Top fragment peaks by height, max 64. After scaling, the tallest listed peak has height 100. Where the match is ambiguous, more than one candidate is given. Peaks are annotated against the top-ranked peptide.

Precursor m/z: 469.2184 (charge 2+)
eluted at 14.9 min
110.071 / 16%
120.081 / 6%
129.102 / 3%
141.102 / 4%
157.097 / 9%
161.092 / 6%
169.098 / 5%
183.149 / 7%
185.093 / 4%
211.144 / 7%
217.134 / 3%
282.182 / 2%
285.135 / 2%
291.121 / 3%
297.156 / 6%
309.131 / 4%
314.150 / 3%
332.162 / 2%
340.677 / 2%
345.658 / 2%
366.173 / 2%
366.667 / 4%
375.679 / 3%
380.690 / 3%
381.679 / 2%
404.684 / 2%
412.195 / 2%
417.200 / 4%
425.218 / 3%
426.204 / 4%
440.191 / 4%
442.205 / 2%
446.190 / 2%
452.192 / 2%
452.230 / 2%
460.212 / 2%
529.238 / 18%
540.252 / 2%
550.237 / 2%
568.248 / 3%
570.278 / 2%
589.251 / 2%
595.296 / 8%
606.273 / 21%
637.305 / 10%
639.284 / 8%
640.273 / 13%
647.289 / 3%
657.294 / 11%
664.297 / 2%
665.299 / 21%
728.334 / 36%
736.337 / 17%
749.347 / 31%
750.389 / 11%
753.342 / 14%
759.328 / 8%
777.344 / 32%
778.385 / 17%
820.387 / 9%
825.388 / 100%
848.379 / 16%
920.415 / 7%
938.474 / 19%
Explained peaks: [(161.092, "y2+"), (412.195, "y4+"), (606.273, "y6+"), (753.342, "y7+"), (185.093, "b2+"), (332.162, "b3+"), (777.344, "b7+"), (848.379, "b8+"), (452.192, "y5-NH3+"), (589.251, "y6-NH3+"), (314.150, "b3-H2O+"), (759.328, "b7-H2O+"), (157.097, "a2+"), (749.347, "a7+"), (820.387, "a8+"), (460.212, "p-H2O++"), (309.131, "int HGN"), (446.190, "int HGNH"), (110.071, "imm(H)"), (120.081, "imm(F)")]
Assignment: SPFHGNHAA
How sure: very strong, 99%
Mods: none
Chemical formula: C41H56N14O12
Matched intensity: 33%
Backbone bonds with an ion: 5 of 8
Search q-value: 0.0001
Protein: Protein FAM117B (FAM117B, Q6P1L5)
Protein positions: 307-315
Neutral mass: 936.422 Da
Order taken from the database: S1-P2, H4-G5, N6-H7
Likely co-fragmented peptide: LPAQSGSHAA (2+), giving b2+ 211.144, b3+ 282.182, y5+ 442.205, y6+ 529.238, y7+ 657.294, y8+ 728.334, b8+ 778.385, y9+ 825.388

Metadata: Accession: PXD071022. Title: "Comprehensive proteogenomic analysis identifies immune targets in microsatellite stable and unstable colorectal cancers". organism=Homo sapiens. Sample details: material: primary tumor tissue (colon); clinical group: colorectal adenocarcinoma; extract: HLA class I peptides (W6/32 immunoprecipitation). Data were acquired on peptides that had not been treated with a protease. The instrument was Orbitrap Ascend.